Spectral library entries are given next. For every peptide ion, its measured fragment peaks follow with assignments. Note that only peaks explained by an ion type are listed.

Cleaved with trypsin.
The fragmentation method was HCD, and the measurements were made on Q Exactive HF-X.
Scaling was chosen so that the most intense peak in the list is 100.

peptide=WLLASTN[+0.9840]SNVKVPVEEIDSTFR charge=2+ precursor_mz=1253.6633
159.09 4 imm W
175.12 7 y1
272.18 10 a2
300.17 18 b2
413.26 10 b3
484.30 6 b4
510.27 36 y4
625.30 5 y5
738.39 7 y6
787.41 8 b7
860.46 3 y15(2+)
867.43 7 y7
988.49 4 b9
996.48 5 y8
1012.02 5 y18(2+)
1047.53 7 y19(2+)
1087.56 13 b10
1104.08 11 y20(2+)
1192.60 100 y10
1215.65 7 b11
1244.66 8 parent-H2O(2+)
1245.15 19 parent-NH3(2+)
1291.67 20 y11
1296.70 7 b12-H2O
1314.72 39 b12
1419.76 19 y12
1518.84 5 y13
1719.92 7 y15
How sure: very high

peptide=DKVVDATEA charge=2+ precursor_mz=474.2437
102.06 69 imm E
201.09 100 y2-H2O
219.10 14 y2
226.12 17 b2-H2O
244.13 18 b2
325.19 13 b3-H2O
343.20 25 b3
442.27 36 b4
628.34 18 b6
711.38 30 b7-H2O
729.39 14 b7
How sure: very high

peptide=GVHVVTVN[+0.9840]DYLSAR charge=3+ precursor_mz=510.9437
110.07 21 imm H
129.10 26 a2
136.08 100 imm Y
158.09 9 y1-NH3
173.13 14 int VT-CO
175.12 45 y1
199.15 26 int VV
201.13 10 int VT
231.06 15 int N[+0.9840]D
294.16 28 b3
333.19 76 y3
393.23 31 b4
446.28 58 y4
575.34 34 b6-H2O
593.35 29 b6
609.34 48 y5
674.41 14 b7-H2O
724.37 12 y6
839.40 36 y7
922.48 10 b9
How sure: very high